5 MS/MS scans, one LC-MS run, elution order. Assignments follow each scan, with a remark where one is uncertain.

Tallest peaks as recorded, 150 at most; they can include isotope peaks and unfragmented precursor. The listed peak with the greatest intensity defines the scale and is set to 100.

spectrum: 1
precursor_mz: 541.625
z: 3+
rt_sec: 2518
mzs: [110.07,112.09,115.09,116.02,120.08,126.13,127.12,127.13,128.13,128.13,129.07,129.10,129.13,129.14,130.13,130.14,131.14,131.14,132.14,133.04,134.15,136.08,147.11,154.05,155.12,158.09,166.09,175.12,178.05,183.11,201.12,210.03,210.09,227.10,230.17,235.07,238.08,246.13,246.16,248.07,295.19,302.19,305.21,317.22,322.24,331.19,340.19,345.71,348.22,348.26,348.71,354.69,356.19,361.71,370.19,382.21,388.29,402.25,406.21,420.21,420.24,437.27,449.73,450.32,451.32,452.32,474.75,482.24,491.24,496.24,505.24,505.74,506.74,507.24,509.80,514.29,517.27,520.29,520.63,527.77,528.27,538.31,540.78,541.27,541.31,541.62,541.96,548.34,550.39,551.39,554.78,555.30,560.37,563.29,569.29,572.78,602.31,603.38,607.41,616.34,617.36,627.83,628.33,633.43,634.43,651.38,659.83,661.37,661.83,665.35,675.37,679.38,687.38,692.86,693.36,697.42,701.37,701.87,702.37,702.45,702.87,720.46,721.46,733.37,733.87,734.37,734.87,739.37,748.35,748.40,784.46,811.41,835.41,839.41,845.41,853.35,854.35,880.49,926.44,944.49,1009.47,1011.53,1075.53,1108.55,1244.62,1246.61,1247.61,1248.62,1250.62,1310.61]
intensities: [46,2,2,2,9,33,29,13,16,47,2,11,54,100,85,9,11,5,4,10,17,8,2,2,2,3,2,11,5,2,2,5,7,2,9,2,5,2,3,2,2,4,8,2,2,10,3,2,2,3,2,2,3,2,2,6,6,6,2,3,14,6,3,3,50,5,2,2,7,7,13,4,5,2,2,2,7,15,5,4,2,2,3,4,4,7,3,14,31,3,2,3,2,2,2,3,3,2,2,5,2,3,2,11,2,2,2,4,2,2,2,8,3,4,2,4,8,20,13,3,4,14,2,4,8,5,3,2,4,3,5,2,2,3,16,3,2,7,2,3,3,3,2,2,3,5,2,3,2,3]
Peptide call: DK[+304.2071]MC[+57.0215]SM[+15.9949]VK[+304.2071] (0.99)
Chemical formula: C55[13C]14H121N13[15N]4O20S3
Matched intensity: 60%
Ions assigned: tag reporter 126.13, tag reporter 127.12, tag reporter 127.13, tag reporter 128.13, tag reporter 128.13, tag reporter 129.13, tag reporter 129.14, tag reporter 130.13, tag reporter 130.14, tag reporter 131.14, tag reporter 131.14, tag reporter 132.14, immonium C(cam) 133.04, tag reporter 134.15, cleaved tag 305.21, b3-18^2+ 331.19, b3^2+ 340.19, b4^2+ 420.21, y1 451.32, y1 iso1 452.32, precursor-64^3+ 520.29, precursor-64^3+ iso1 520.63, precursor^3+ 541.62, precursor^3+ iso1 541.96, b2 548.34, y2 550.39, y2 iso1 551.39, y3-64 633.43, y3-64 iso1 634.43, a3 651.38, b3-18 661.37, b3 679.38, y3 697.42, y4-64 720.46, y4-64 iso1 721.46, y4 784.46, a4 811.41, b4 839.41, y5-64 880.49, b5 926.44, y5 944.49, b6-64 1009.47, y6-64 1011.53, y6 1075.53, b7-64 1108.55

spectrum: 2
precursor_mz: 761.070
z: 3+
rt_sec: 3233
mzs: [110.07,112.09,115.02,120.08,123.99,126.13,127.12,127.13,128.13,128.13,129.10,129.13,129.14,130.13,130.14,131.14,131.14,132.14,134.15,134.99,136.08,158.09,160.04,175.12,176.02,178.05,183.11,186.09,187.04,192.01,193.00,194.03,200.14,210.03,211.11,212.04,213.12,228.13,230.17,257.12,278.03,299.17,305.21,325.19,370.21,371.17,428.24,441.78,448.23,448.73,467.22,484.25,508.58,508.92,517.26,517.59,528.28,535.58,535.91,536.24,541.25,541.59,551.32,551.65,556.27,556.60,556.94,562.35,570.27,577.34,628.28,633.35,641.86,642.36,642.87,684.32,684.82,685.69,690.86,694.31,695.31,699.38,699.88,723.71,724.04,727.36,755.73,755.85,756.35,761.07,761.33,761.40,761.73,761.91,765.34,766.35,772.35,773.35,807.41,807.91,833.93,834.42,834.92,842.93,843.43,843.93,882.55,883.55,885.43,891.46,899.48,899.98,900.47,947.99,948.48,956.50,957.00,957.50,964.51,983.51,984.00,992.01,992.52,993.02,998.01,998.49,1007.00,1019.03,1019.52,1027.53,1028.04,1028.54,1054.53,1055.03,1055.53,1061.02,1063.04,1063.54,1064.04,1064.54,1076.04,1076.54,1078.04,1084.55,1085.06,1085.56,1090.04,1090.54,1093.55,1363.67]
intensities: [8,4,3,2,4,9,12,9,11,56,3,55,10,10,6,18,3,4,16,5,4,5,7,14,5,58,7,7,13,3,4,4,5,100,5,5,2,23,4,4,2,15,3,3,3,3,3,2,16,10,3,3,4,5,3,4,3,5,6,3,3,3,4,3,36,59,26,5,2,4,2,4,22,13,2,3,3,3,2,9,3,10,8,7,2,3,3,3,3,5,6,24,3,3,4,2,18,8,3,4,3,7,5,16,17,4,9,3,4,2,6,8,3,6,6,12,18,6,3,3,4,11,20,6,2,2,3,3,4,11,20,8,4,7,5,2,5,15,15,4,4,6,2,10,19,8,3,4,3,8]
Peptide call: INAANIATDDERDK[+304.2071]FAGR (0.99)
Chemical formula: C90[13C]7H158N28[15N]2O33
Matched intensity: 50%
Ions assigned: immonium R-17 112.09, immonium F 120.08, tag reporter 126.13, tag reporter 127.12, tag reporter 127.13, tag reporter 128.13, tag reporter 128.13, tag reporter 129.13, tag reporter 129.14, tag reporter 130.13, tag reporter 130.14, tag reporter 131.14, tag reporter 131.14, tag reporter 132.14, tag reporter 134.15, y1-17 158.09, y1 175.12, a2 200.14, b2-17 211.11, b2 228.13, internal-NAA 257.12, b3 299.17, cleaved tag 305.21, b4 370.21, internal-NAAN 371.17, y5^2+ 441.78, b5-17 467.22, b5 484.25, y7^2+ 577.34, y8-17^2+ 633.35, y8^2+ 641.86, y8^2+ iso1 642.36, y8^2+ iso2 642.87, y9-17^2+ 690.86, y9^2+ 699.38, y9^2+ iso1 699.88, precursor^3+ 761.07, y11^2+ 807.41, y11^2+ iso1 807.91, y12-18^2+ 833.93, y12-17^2+ 834.42, y12-17^2+ iso1 834.92, y12^2+ 842.93, y12^2+ iso1 843.43, y12^2+ iso2 843.93, y5 882.55, y5 iso1 883.55, y13^2+ 899.48, y13^2+ iso1 899.98, y13^2+ iso2 900.47, y14-17^2+ 947.99, y14-17^2+ iso1 948.48, y14^2+ 956.50, y14^2+ iso1 957.00, y14^2+ iso2 957.50, y15-17^2+ 983.51, y15-17^2+ iso1 984.00, y15^2+ 992.01, y15^2+ iso1 992.52, y15^2+ iso2 993.02, y16-17^2+ 1019.03, y16-17^2+ iso1 1019.52, y16^2+ 1027.53, y16^2+ iso1 1028.04, y16^2+ iso2 1028.54, y17-17^2+ 1076.04, y17-17^2+ iso1 1076.54, y17^2+ 1084.55, y17^2+ iso1 1085.06, y17^2+ iso2 1085.56

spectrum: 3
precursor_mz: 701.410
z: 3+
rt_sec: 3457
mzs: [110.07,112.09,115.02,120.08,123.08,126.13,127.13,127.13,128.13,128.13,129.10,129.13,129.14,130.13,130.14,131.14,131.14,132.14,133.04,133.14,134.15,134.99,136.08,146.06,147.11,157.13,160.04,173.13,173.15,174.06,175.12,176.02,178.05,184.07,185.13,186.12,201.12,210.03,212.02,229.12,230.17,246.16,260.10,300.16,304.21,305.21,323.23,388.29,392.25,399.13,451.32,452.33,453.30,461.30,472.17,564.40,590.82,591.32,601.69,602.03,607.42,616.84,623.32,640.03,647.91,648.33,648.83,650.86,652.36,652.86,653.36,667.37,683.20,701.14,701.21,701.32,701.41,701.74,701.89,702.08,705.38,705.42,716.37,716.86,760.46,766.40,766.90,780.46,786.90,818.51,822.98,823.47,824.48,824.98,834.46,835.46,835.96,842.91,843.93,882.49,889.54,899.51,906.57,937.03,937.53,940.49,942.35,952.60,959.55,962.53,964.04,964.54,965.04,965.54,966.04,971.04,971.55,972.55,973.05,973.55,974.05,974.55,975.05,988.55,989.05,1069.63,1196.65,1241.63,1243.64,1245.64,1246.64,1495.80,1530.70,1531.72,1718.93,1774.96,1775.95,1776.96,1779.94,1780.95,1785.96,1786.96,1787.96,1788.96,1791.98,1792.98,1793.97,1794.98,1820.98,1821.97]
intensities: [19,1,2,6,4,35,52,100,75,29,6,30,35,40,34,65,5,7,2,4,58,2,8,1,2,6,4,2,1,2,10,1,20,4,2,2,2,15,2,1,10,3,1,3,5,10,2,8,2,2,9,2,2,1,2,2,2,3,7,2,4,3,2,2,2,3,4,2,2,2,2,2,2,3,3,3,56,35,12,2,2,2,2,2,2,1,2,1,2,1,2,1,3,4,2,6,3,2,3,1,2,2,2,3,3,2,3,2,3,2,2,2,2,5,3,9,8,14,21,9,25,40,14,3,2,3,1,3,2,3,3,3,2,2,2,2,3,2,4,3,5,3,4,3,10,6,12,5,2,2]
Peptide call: ALDEATK[+304.2071]YALDRK[+304.2071] (0.55)
Ions assigned: immonium R-17 112.09, tag reporter 126.13, tag reporter 127.13, tag reporter 127.13, tag reporter 128.13, tag reporter 128.13, tag reporter 129.13, tag reporter 129.14, tag reporter 130.13, tag reporter 130.14, tag reporter 131.14, tag reporter 131.14, tag reporter 132.14, tag reporter 133.14, tag reporter 134.15, immonium Y 136.08, a2 157.13, b2 185.13, b3 300.16, y2^2+ 304.21, cleaved tag 305.21, y1 451.32, y1 iso1 452.33, y10^3+ 601.69, y10^3+ iso1 602.03, y2 607.42, y11^3+ 640.03, precursor^3+ 701.41, precursor^3+ iso1 701.74, precursor^3+ iso2 702.08, y3-17 705.42, y4-17 818.51, y5-17 889.54, y5 906.57, y11^2+ 959.55, y6 1069.63, b8 1196.65, b11 1495.80

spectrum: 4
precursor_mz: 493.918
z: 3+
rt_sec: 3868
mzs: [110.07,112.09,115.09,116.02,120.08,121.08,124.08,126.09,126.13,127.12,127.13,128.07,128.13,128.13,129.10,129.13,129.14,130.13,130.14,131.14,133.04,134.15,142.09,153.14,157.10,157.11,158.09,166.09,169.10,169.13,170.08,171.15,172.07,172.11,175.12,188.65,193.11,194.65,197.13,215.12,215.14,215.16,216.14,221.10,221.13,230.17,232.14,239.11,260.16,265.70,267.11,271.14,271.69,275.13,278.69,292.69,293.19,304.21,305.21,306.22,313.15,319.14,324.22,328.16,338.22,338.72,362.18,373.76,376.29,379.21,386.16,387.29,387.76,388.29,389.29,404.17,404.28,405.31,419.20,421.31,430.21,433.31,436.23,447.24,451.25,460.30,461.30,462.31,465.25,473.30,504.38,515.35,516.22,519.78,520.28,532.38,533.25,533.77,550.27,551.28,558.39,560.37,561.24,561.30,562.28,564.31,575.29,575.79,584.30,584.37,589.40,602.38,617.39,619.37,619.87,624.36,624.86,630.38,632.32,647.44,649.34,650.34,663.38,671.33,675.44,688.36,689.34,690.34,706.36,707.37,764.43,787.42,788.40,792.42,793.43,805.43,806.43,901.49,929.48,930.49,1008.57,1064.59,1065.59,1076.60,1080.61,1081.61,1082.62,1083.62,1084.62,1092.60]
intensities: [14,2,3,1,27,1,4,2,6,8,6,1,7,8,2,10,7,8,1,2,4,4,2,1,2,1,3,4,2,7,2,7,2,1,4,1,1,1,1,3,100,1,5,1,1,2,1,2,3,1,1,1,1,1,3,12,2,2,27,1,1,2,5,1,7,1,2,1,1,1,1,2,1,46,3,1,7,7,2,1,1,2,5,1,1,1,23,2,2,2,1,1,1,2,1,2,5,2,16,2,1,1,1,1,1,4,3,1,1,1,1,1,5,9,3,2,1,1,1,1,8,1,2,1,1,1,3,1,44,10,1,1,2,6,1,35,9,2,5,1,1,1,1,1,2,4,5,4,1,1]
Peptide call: [+304.2071]-VC[+57.0215]VEHHTFF (0.90)
Chemical formula: C62[13C]7H99N15[15N]2O17S
Matched intensity: 27%
Ions assigned: immonium H 110.07, immonium F 120.08, immonium F iso1 121.08, tag reporter 126.13, tag reporter 127.12, tag reporter 127.13, tag reporter 128.13, tag reporter 128.13, tag reporter 129.13, tag reporter 129.14, tag reporter 130.13, tag reporter 130.14, tag reporter 131.14, immonium C(cam) 133.04, tag reporter 134.15, y1 166.09, cleaved tag 305.21, cleaved tag iso1 306.22, y2 313.15, a1 376.29, b1 404.28, b5^2+ 465.25, y4-18 533.25, b6^2+ 533.77, b2 564.31, b7-18^2+ 575.29, b7-18^2+ iso1 575.79, b7^2+ 584.30, b3 663.38, a4 764.43, b4 792.42, b4 iso1 793.43, a5 901.49, b5 929.48, b5 iso1 930.49

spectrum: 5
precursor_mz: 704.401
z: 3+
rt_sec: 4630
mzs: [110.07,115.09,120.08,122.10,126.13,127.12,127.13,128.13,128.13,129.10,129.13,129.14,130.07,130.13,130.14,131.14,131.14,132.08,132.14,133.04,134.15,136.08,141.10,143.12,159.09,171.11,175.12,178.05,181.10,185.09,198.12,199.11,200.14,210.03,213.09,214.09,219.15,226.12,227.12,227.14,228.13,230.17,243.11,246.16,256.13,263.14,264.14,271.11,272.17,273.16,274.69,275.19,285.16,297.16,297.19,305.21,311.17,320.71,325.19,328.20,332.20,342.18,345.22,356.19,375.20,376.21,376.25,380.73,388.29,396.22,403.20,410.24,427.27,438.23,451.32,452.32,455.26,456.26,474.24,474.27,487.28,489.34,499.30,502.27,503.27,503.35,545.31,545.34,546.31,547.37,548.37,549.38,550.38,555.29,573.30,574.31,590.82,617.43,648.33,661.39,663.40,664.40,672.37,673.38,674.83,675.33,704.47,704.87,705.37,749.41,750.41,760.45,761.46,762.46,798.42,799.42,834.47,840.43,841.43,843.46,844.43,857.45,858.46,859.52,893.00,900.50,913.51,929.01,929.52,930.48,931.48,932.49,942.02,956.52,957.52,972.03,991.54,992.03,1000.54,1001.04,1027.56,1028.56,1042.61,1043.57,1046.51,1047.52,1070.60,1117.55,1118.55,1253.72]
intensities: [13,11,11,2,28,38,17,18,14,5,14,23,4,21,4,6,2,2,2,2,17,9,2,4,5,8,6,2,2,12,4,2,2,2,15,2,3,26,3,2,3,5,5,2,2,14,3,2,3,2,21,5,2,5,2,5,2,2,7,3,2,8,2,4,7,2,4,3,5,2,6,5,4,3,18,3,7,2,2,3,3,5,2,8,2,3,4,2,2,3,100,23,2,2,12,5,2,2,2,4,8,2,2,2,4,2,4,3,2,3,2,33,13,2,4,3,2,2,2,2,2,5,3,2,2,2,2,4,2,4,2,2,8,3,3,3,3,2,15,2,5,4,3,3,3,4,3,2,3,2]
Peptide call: VAGNIPTGFVAPQVPDPK[+304.2071] (0.99)
Chemical formula: C91[13C]7H156N22[15N]2O27
Matched intensity: 70%
Ions assigned: immonium F 120.08, tag reporter 126.13, tag reporter 127.12, tag reporter 127.13, tag reporter 128.13, tag reporter 128.13, tag reporter 129.13, tag reporter 129.14, tag reporter 130.13, tag reporter 130.14, tag reporter 131.14, tag reporter 131.14, tag reporter 132.14, tag reporter 134.15, a2 143.12, b2 171.11, internal-PT-18 181.10, internal-PD-28 185.09, internal-PQ-28 198.12, internal-PT 199.11, a3 200.14, internal-PD 213.09, internal-PD iso1 214.09, internal-PQ 226.12, internal-PQ iso1 227.12, b3 228.13, internal-AGN 243.11, internal-PTG 256.13, y2^2+ 274.69, y2^2+ iso1 275.19, internal-GNI 285.16, internal-APQ 297.16, cleaved tag 305.21, internal-NIP 325.19, y3^2+ 332.20, b4 342.18, internal-AGNI 356.19, internal-GFVA 375.20, internal-GFVA iso1 376.21, y4^2+ 380.73, internal-VAPQ 396.22, internal-PTGF 403.20, a5 427.27, b5-17 438.23, y1 451.32, y1 iso1 452.32, b5 455.26, b5 iso1 456.26, internal-PTGFV 502.27, internal-PTGFV iso1 503.27, y2 548.37, y2 iso1 549.38, y2 iso2 550.38, internal-PTGFVA 573.30, internal-PTGFVA iso1 574.31, y3 663.40, y3 iso1 664.40, y4 760.45, y4 iso1 761.46, y4 iso2 762.46, b9-17 840.43, b9-17 iso1 841.43, b9 857.45, b9 iso1 858.46, y5 859.52, b10 956.52, b10 iso1 957.52, b11 1027.56, b11 iso1 1028.56

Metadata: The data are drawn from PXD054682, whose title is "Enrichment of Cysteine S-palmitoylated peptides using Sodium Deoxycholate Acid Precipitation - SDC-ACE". Species in the dataset: Acyrthosiphon pisum and Mus musculus. The sample: material: tissue membrane protein fraction (pooled TMT mix of six tissues); tmt channels: kidney, heart, brain, liver, brown adipose tissue, white adipose tissue (2 replicates each), tissue mixture; extract: SDC-ACE enriched de-palmitoylated peptides; method: TMTpro labelling, high pH RP fractionation, Orbitrap Exploris 480, HCD; fraction: high pH fraction 04. Enzyme: trypsin. For these spectra the fragmentation method was HCD.